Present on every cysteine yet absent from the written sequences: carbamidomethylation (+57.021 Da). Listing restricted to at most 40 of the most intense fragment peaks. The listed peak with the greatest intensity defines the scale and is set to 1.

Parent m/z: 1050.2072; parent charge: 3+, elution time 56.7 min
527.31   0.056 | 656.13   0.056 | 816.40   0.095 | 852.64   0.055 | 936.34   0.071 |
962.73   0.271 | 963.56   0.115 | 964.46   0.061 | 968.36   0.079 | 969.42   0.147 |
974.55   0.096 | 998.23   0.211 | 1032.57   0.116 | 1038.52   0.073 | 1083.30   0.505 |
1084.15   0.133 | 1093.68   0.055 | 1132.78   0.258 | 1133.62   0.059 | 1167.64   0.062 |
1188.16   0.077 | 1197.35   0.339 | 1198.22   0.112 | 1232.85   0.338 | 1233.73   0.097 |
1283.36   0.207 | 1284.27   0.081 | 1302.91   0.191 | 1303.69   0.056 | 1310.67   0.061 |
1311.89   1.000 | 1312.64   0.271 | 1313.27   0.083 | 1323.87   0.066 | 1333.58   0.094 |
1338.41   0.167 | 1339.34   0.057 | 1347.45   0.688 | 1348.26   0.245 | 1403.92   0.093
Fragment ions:
1310.67	y11
656.13	y11++
852.64	y14++ +FMD
962.73	y16++ +GY
998.23	y17++ +A
1083.30	y19++ +GL
1132.78	y20++ +V
1197.35	y21++ +E
1232.85	y22++ +A
1283.36	y23++ +T
1311.89	y24++ +G
1347.45	y25++ +A
1403.92	y26++ +L
936.34	y26+++
974.55	y27+++ +N
527.31	b5
1333.58	b25++
1188.16	y21-H2O++
1302.91	y24-H2O++
1338.41	y25-H2O++
Assignment: DLNLAGTAEVGLAGYFMDHTVAFRDLPVR (confidence 0.90)
Modifications: none | Calculated mass: 3147.5812 Da | Precursor mass error: +5.9 ppm | Cleavages seen: 14 of 28 | Neutral mass: 3147.600 Da

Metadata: Sample conditions: run type: standard; material: synthetic tryptic peptide pool. Mass spectrometer: Orbitrap Fusion ETD. Fragmentation method: CID. Fragment tolerance: 0.5 m/z. No biological sample was used; the peptides were synthesised.